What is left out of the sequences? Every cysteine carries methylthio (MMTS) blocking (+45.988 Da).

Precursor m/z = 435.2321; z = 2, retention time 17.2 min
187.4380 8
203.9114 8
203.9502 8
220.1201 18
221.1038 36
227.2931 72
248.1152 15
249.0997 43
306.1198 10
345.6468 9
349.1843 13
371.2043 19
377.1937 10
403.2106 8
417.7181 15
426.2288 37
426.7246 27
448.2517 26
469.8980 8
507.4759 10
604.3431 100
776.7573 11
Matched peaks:
349.1843 → y3
448.2517 → y4
604.3431 → y6
371.2043 → y7 2+
248.1152 → b2-H2O
249.0997 → b2-NH3
306.1198 → b3-NH3
426.2288 → prec-H2O 2+
426.7246 → prec-NH3 2+
Potential peptides: {"QHGVVSSR": "98%"}
Calculated mass: 868.4515 Da
Mass error: -2.1 ppm
Share of listed intensity explained: 57%
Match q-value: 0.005
Measured neutral mass: 868.450 Da

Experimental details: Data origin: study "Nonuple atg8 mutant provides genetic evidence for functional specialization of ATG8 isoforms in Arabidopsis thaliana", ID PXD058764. The sample is from Arabidopsis thaliana. Sample details: strain: Col-0; material: seedlings, 7-day-old; extract: streptavidin pull-down of biotinylated proteins, on-bead trypsin digest. Digest: trypsin. Mass spectrometer: Orbitrap Exploris 480. Fragmentation method: HCD.